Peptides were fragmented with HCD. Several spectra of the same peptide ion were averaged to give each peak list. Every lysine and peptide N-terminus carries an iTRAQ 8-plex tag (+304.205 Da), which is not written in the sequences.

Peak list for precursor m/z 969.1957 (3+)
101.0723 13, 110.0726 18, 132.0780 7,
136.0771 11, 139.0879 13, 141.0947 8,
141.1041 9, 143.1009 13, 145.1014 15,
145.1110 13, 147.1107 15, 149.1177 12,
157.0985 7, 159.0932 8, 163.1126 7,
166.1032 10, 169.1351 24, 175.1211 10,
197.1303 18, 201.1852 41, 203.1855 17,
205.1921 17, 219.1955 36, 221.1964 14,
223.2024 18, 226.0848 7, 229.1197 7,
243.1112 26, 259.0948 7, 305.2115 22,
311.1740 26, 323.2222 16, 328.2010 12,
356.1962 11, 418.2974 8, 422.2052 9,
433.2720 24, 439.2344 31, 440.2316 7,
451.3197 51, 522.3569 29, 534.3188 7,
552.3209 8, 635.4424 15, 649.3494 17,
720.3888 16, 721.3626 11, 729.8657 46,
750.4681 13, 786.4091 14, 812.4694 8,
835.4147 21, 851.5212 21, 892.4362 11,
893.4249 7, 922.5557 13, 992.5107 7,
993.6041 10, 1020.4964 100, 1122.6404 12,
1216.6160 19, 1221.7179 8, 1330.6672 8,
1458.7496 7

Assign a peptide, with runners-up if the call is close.
1. QTDAN(+0.98)GQPVNQILVEAATDIAK - 0.99

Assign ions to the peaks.
b7 = 1020.4964, y1 = 451.3197, internal QPVN = 439.2344, y2 = 522.3569, internal PVN = 311.1740, b1 = 433.2720, intact tag = 305.2115, b5 = 835.4147, y5 = 851.5212, b9 = 1216.6160, b3 = 649.3494, b4 = 720.3888, y3 = 635.4424, imm Q = 101.0723, y6 = 922.5557, y4 = 750.4681, y8 = 1122.6404, b6 = 892.4362, internal NQI = 356.1962, y7 = 993.6041, y9 = 1221.7179, b10 = 1330.6672, internal PVNQI = 552.3209, a7 = 992.5107, b2 = 534.3188, b6 M+1 = 893.4249, internal QPVN M+1 = 440.2316

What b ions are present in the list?
b1, b2, b3, b4, b5, b6, b7, b9 and b10.

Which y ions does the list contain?
y1, y2, y3, y4, y5, y6, y7, y8 and y9.

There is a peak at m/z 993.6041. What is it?
At m/z 993.6041: y7, corresponding to the last 7 residues (AATDIAK), charge 1+.

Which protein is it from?
Succinate--CoA ligase [ADP-forming] subunit beta (sucC, P0A836), residues 85 to 106.